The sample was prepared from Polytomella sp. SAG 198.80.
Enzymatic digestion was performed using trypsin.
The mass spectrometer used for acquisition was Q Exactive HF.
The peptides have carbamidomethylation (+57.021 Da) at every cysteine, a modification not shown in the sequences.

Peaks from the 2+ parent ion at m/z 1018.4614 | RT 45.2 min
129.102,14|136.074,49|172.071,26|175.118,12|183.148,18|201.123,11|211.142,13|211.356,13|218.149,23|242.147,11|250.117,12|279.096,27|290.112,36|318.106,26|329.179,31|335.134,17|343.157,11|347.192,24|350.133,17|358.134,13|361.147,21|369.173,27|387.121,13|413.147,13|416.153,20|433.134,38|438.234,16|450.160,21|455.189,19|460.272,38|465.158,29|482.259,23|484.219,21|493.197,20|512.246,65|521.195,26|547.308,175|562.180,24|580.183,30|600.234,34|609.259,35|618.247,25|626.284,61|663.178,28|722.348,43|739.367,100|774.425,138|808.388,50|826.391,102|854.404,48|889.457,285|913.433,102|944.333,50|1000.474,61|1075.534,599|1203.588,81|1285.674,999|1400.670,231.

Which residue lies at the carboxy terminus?
K, that is, lysine.

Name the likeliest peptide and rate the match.
GNYDADDPIWDNISLEAK (99%)

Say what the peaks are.
1285.674 → y11
1075.534 → y9
889.457 → y8
547.308 → y5
774.425 → y7
512.246 → DPIW internal
136.074 → imm(Y)
460.272 → y4
433.134 → b4-NH3
329.179 → y3-H2O
465.158 → YDAD internal
279.096 → YD internal
172.071 → b2
318.106 → b3-NH3
521.195 → b5
347.192 → y3
218.149 → y2
450.160 → b4
416.153 → WDN internal
493.197 → a5
183.148 → PI-CO internal
335.134 → b3
350.133 → YDA internal
129.102 → y1-H2O
211.142 → PI internal
201.123 → y2-NH3
343.157 → DNI internal

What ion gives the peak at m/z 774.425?
m/z 774.425 = y7; the last 7 residues (NISLEAK), charge 1+.

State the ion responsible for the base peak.
At m/z 1285.674 the ion is y11, which denotes the last 11 residues (PIWDNISLEAK), charge 1+.

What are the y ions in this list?
y2, y3, y4, y5, y7, y8, y9 and y11.

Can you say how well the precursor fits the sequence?
The m/z should be 1018.4658 in theory, so the error is -4.3 ppm.